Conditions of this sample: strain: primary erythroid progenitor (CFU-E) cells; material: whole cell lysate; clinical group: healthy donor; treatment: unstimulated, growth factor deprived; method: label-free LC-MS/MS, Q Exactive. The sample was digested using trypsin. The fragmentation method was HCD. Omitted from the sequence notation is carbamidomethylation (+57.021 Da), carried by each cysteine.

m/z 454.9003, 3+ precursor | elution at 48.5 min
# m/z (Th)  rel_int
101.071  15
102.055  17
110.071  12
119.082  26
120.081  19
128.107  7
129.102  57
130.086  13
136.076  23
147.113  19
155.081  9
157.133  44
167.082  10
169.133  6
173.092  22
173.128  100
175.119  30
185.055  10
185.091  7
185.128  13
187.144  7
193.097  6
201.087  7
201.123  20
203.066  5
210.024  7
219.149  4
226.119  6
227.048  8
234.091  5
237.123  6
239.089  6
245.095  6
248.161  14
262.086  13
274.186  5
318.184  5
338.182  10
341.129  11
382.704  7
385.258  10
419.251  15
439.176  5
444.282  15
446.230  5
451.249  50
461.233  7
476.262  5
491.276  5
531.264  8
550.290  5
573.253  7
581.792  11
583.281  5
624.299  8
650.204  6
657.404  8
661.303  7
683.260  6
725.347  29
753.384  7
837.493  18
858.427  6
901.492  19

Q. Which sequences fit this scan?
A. TVTCPM[Oxidation]SGKPLR
Probability: 99%

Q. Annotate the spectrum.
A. a2 = 173.128; y1 = 175.119; b2 = 201.123; y3 = 385.258; y8-CH4SO++ = 419.251; y8++ = 451.249; y9++ = 531.264; y10++ = 581.792; y6 = 657.404; y8-CH4SO = 837.493; y8 = 901.492

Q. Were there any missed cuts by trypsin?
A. None were missed.

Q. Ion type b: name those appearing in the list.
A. b2.

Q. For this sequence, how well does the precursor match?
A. Calculated m/z 454.9005 implies an error of -0.3 ppm.

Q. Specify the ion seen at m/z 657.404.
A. m/z 657.404 corresponds to y6, i.e. the last 6 residues (SGKPLR), charge 1+.